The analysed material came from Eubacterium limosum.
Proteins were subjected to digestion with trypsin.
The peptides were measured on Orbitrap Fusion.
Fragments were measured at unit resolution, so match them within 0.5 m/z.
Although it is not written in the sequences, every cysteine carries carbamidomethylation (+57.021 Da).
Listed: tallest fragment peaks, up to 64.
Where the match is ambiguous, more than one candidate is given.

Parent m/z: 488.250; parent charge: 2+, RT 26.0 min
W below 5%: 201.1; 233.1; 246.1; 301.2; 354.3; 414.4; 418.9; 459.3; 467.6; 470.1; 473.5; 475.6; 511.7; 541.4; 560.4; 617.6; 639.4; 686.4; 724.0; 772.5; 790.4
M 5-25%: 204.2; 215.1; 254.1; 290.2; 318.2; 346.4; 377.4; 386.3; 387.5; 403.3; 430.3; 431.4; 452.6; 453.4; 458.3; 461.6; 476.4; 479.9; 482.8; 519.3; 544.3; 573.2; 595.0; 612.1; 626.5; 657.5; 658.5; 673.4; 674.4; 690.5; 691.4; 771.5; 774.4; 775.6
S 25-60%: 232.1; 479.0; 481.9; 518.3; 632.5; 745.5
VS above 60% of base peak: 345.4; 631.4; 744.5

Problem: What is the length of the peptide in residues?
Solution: Its length is 8 residues.

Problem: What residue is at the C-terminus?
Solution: Residue: arginine (R).

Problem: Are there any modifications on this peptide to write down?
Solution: None to report.

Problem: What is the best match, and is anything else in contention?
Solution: ACILDIDR
Confidence: firm

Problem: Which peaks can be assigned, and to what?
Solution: 744.5 [y6], 631.4 [y5], 345.4 [b3], 232.1 [b2], 479.0 [precursor-H2O 2+], 518.3 [y4], 632.5 [y5 isotope], 745.5 [y6 isotope], 458.3 [b4], 403.3 [y3], 519.3 [y4 isotope], 573.2 [b5], 290.2 [y2], 430.3 [a4], 204.2 [a2], 459.3 [b4 isotope], 686.4 [b6]

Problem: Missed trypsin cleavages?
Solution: Zero missed sites.

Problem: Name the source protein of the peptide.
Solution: Uncharacterized protein (B2M23_01690, A0AAC9QR34), residues 22 to 29; number of other genes with the same peptide: 2.

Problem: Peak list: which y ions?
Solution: y2, y3, y4, y5 and y6.